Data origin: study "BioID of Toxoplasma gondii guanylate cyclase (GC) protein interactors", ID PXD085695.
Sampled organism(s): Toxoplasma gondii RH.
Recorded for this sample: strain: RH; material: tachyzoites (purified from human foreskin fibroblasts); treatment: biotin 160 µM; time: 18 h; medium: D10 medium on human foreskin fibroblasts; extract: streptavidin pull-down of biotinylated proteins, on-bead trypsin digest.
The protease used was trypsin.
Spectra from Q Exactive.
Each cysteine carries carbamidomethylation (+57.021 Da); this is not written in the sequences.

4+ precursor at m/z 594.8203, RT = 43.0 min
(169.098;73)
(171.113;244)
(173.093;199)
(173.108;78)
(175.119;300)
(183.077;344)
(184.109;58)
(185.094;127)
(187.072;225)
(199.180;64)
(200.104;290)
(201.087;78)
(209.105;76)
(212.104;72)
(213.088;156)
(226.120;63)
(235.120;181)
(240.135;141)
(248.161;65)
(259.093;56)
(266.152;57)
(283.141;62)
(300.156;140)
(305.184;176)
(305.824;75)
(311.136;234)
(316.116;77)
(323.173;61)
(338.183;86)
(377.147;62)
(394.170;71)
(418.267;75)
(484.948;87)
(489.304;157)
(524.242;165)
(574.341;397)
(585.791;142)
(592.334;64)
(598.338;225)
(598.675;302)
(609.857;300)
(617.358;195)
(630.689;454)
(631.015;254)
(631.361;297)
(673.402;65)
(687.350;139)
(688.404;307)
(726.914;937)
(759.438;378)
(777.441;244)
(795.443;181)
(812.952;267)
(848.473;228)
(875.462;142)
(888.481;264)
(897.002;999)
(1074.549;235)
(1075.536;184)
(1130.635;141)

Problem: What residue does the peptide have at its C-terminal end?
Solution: R, arginine.

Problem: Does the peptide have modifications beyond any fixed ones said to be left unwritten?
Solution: None.

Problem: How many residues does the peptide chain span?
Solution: It contains 25 residues.

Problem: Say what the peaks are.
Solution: 175.12 -> y1 +R; 795.44 -> y9; 574.34 -> y12++ +PVR; 609.86 -> y13++ +A; 726.91 -> y15++ +PH; 484.95 -> y15+++; 777.44 -> y16++ +T; 812.95 -> y17++ +A; 848.47 -> y18++ +A; 897.00 -> y19++ +P; 598.34 -> y19+++; 630.69 -> y20+++ +P; 201.09 -> b2 +EA; 875.46 -> b18++; 1130.64 -> y12-NH3; 888.48 -> y19-NH3++; 183.08 -> b2-H2O; 311.14 -> b3-H2O; 173.09 -> a2; 169.10 -> PA internal; 171.11 -> LG internal; 200.10 -> AQ internal; 209.11 -> HA internal; 226.12 -> PAG internal; 235.12 -> PH internal; 240.14 -> PAA internal; 266.15 -> PPA internal; 323.17 -> GPPA internal; 598.68 -> y19+++ isotope

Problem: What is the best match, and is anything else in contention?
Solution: EAQTGPPAATPHAPVRPAGPLGAGR 99%